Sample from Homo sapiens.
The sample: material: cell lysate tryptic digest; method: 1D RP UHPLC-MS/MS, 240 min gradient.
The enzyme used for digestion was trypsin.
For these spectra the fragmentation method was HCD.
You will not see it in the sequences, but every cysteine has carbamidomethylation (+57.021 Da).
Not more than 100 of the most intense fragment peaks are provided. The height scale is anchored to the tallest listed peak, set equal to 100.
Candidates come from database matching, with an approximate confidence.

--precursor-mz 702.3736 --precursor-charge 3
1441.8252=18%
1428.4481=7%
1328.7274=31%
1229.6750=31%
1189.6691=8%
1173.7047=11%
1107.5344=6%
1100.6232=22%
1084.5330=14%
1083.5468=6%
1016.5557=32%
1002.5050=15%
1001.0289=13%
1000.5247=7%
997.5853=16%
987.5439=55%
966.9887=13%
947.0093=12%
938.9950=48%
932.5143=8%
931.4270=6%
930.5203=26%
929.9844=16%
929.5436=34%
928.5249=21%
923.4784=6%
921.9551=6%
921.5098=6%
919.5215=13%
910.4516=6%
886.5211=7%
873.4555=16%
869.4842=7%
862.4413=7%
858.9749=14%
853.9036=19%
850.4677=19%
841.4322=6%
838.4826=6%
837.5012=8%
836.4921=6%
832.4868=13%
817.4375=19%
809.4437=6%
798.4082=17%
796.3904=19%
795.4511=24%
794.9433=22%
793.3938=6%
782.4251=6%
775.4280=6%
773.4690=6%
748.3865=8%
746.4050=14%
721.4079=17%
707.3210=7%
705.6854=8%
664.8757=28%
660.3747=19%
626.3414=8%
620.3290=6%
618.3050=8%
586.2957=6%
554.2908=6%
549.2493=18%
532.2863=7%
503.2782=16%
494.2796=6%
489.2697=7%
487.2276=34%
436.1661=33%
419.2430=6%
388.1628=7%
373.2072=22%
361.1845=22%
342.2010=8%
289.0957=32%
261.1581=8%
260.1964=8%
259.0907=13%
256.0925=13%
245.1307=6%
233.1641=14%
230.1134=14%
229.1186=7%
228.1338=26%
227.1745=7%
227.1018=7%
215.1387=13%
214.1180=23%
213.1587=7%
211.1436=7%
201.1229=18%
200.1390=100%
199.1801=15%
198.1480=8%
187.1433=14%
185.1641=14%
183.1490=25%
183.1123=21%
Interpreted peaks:
* 200.14 = a2
* 228.13 = b2
* 260.20 = y2
* 342.20 = internal LVE
* 388.16 = b3
* 436.17 = internal CQF
* 489.27 = internal FLVE
* 494.28 = y9^2+
* 503.28 = y4
* 549.25 = internal ICQF
* 618.31 = y5
* 664.88 = y12^2+
* 721.41 = y13^2+
* 746.41 = y6
* 794.94 = y14^2+
* 795.45 = y14^2+ isotope
* 817.44 = y7
* 850.47 = y15-NH3^2+
* 858.97 = y15^2+
* 929.98 = y16-H2O^2+
* 930.52 = y8
* 939.00 = y16^2+
* 987.54 = y9
* 1100.62 = y10
* 1229.68 = y11
* 1328.73 = y12
* 1441.83 = y13
Putative peptide: NICQFLVEIGLAKDDQLK selected as M+1
Conf.: 0.90
Also possible: none
Modified residues: only the fixed ones | Monoisotopic mass: 2103.1034 Da | Cleavages seen: 14 of 17 | Species: Homo sapiens | Residues the ladder does not order: N1-I2, D15-Q16, L17-K18